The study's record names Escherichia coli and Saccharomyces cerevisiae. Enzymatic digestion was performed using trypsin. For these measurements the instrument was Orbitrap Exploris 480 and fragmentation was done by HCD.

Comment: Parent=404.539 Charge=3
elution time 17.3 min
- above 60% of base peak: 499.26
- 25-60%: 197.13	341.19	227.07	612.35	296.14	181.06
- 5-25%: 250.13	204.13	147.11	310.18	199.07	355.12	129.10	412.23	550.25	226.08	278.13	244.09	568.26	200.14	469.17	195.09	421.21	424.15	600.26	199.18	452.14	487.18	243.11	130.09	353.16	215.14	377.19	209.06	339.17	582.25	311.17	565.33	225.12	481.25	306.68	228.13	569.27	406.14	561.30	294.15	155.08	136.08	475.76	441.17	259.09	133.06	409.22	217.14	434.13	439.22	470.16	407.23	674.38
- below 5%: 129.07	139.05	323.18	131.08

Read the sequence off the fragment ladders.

The neutral mass of the precursor (m/z 404.539, 3+) is 1210.595 Da.

y series, C-terminal end first, starting from the mass of water plus a proton (19.018):
y1 147.11: +128.09 = K
y2 204.13: +57.02 = G
y3 341.19: +137.06 = H
y4 412.23: +71.04 = A
y5 499.26: +87.03 = S
y6 612.35: +113.09 = L/I
Last y ion to whole peptide (MH+): 599.25 = residues left unassigned

b series read N-terminus first; origin at a proton (1.007):
b? 487.18: +486.17 = residues left unassigned
b? 600.26: +113.08 = L/I

Reading, N- to C-terminus: [gap 486.17]LLSAHGK (unresolved stretches are given as masses). L stands for leucine or isoleucine, which have the same mass.

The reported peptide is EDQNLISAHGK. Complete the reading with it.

The gap of 486.17 is EDQN, calculated 486.171.
The peptide's calculated mass is 1210.594 Da.

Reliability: 0.99
Peak identities:
- 147.11: y1
- 204.13: y2
- 341.19: y3
- 412.23: y4
- 499.26: y5
- 250.13: y5++
- 612.35: y6
- 306.68: y6++
- 487.18: b4
- 600.26: b5
- 129.10: y1-H2O
- 130.09: y1-NH3
- 323.18: y3-H2O
- 481.25: y5-H2O
- 227.07: b2-H2O
- 355.12: b3-H2O
- 469.17: b4-H2O
- 582.25: b5-H2O
- 195.09: int HG
- 200.14: int NL-CO
- 228.13: int NL
- 243.11: int QN
- 244.09: int DQ
- 278.13: int SAH-H2O
- 296.14: int SAH
- 353.16: int SAHG